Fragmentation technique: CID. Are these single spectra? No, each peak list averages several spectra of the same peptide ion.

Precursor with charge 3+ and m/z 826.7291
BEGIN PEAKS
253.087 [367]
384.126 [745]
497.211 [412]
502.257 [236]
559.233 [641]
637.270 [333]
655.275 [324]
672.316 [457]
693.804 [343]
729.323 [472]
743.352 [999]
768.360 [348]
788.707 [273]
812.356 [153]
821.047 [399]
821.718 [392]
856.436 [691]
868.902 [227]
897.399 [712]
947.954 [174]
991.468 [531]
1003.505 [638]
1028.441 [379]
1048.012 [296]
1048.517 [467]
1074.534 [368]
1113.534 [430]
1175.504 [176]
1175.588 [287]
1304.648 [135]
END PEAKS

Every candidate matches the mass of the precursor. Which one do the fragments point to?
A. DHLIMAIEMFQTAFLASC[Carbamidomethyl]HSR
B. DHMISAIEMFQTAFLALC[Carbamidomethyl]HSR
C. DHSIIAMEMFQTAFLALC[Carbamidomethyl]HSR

Candidate B. A count of matched b and y ions gives 4 for A, 20 for B and 14 for C.

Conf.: high
Labelled peaks: 253.09 = b2, 384.13 = b3, 497.21 = b4, 502.26 = y8(2+), 559.23 = y4, 637.27 = b6-H2O, 655.28 = b6, 672.32 = y5, 693.80 = b12-H2O(2+), 729.32 = b13-H2O(2+), 743.35 = y6, 768.36 = b7, 821.05 = p-NH3(3+), 856.44 = y7, 897.40 = b8, 947.95 = y16(2+), 991.47 = y17(2+), 1003.51 = y8, 1028.44 = b9, 1048.01 = y18(2+), 1048.52 = y18(2+) isotope, 1074.53 = y9, 1113.53 = y19(2+), 1175.50 = b10, 1175.59 = y10